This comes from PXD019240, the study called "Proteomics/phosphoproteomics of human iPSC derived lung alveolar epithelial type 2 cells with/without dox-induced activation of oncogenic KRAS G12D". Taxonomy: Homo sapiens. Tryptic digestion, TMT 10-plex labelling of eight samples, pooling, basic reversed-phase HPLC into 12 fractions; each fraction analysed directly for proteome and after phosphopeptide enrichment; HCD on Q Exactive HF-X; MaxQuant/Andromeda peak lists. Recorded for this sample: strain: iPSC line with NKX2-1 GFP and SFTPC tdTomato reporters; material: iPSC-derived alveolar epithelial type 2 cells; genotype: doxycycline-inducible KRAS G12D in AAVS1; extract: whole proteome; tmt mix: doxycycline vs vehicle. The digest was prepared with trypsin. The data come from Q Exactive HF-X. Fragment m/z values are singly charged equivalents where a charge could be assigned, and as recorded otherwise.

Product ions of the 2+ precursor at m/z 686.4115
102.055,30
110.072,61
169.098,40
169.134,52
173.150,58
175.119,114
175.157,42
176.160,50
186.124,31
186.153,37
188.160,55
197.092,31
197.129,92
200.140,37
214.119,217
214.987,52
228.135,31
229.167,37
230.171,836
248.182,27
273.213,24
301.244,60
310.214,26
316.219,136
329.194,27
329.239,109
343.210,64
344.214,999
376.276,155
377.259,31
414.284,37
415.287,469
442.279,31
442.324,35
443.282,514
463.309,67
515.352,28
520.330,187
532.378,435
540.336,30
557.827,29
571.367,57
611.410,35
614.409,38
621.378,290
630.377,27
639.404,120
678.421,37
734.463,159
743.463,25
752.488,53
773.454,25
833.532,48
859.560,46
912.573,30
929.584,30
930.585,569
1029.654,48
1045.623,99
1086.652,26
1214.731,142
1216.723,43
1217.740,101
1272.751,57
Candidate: VNIGEVLDK(tmt)R
P(correct): 85%
Not ruled out: other 15%
PTMs: a TMT 6/10/11-plex tag on K9
Molecular formula: C57[13C]4H107N16[15N]O18
Calculated monoisotopic mass: 1370.8085 Da
Error: -0.0 ppm
Bonds covered: 6 of 9
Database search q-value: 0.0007
Precursor neutral mass: 1370.808 Da
Order not shown by the fragments: G4-E5, V6-D8
Peaks accounted for: 175.119 -> y1; 532.378 -> y2; 859.560 -> y5; 1045.623 -> y7; 1272.751 -> y9; 214.119 -> b2; 515.352 -> y2-NH3; 630.377 -> y3-NH3; 743.463 -> y4-NH3; 197.092 -> b2-NH3; 186.124 -> a2; 102.055 -> E immonium; 230.171 -> tag ion